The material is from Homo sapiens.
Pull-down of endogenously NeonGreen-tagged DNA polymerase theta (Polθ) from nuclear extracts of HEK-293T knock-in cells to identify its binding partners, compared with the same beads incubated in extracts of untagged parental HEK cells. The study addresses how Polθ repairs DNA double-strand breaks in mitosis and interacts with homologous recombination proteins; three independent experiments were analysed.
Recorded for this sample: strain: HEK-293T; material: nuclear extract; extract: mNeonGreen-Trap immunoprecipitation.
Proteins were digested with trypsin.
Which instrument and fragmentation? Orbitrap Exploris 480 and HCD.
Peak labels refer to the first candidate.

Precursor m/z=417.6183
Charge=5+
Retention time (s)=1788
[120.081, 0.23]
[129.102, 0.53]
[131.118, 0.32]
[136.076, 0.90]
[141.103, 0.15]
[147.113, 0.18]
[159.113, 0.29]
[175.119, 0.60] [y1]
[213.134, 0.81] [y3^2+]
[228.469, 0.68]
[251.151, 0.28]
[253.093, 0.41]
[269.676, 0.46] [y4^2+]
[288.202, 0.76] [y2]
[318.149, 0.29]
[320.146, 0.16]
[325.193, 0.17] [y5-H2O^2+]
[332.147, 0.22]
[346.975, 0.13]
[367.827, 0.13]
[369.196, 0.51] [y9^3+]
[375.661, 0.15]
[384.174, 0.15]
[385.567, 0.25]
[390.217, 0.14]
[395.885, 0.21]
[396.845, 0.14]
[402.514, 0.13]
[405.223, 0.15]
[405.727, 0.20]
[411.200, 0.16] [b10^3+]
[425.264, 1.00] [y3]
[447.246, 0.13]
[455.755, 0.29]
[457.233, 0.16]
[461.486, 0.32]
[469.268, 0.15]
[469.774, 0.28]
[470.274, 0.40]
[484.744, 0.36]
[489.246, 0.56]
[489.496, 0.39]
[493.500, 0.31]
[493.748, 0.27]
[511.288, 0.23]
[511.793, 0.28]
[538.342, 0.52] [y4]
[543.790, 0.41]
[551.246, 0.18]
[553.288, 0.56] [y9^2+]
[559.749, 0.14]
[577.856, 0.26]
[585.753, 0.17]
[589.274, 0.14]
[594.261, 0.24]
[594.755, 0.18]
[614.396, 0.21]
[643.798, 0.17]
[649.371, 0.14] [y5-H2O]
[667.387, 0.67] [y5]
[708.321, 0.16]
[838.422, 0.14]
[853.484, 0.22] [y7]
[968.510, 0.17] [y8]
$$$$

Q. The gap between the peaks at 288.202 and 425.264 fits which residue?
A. The gap is 137.062, which matches histidine (H), residue mass 137.059.

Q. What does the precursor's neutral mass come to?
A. By the relation M = (m/z − 1.00728) × 5, M is 2083.055 Da.

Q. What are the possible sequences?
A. {"LQEREHSVHDSVELHLR": "99%"}

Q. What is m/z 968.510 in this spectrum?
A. It is y8 at m/z 968.510: the last 8 residues (DSVELHLR), charge 1+.